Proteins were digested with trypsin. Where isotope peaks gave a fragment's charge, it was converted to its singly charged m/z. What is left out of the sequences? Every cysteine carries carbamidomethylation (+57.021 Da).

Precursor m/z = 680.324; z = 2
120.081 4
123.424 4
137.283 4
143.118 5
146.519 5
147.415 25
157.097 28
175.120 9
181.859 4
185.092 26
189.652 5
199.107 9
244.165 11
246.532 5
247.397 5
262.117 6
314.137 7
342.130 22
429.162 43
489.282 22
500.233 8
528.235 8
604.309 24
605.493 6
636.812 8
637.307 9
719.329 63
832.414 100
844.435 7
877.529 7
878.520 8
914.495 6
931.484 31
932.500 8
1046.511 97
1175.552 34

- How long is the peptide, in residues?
  Length: 12 residues.

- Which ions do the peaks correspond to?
  a2 157.097 | y1 175.120 | b2 185.092 | b3 314.137 | int PED 342.130 | b4 429.162 | y4 489.282 | a5 500.233 | b5 528.235 | y5 604.309 | y11++ 636.812 | y6 719.329 | y7 832.414 | y8 931.484 | y9 1046.511 | y10 1175.552

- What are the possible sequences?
  SPEDVIDDNLSR (0.99)

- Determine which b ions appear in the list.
  b2, b3, b4 and b5.

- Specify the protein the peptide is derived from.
  SUZ RNA-binding domain-containing (SFRICE_000590, A0A2H1VBC8, Spodoptera frugiperda), residues 113 to 124 (other genes whose proteins hold it: 2).